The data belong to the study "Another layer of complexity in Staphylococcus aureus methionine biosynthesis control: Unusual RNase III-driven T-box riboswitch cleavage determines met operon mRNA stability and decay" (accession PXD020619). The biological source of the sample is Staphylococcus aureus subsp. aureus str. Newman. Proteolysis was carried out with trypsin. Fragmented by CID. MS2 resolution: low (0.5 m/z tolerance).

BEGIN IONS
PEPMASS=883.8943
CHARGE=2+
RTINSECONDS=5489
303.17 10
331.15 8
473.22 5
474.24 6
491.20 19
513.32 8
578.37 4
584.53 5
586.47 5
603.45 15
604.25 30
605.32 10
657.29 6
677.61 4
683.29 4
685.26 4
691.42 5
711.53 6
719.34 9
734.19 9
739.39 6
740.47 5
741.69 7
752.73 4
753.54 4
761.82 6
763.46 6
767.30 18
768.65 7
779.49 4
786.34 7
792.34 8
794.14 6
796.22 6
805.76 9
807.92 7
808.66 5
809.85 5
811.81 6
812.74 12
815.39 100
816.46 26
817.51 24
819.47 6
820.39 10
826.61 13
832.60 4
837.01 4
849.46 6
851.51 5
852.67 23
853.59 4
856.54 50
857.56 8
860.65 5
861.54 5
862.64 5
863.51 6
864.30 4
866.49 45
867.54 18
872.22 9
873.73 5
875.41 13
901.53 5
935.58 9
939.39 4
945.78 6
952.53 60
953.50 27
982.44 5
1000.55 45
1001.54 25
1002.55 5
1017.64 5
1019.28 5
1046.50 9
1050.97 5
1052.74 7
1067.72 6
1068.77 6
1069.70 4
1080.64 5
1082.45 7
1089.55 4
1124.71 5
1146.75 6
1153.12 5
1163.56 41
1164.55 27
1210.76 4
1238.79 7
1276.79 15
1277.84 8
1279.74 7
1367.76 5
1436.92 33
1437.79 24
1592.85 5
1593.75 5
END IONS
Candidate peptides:
  [Carbamidomethyl]-C[Carbamidomethyl]IC[Carbamidomethyl]LYNAPDEEAVR | 0.70
Observed mass: 1765.774 Da
Explained peaks: a2 at 303.17, b2 at 331.15, b3-H2O at 473.22, y4 at 474.24, b3 at 491.20, y5 at 603.45, b4 at 604.25, b4 13C at 605.32, a5 at 739.39, b5 at 767.30, y7 at 815.39, y7 13C at 816.46, b6-H2O at 863.51, b7-NH3 at 935.58, b7 at 952.53, b7 13C at 953.50, y9-H2O at 982.44, y9 at 1000.55, y9 13C at 1001.54, y10 at 1163.56, y11 at 1276.79, y11 13C at 1277.84, y12 at 1436.92, y12 13C at 1437.79, b13 at 1592.85, b13 13C at 1593.75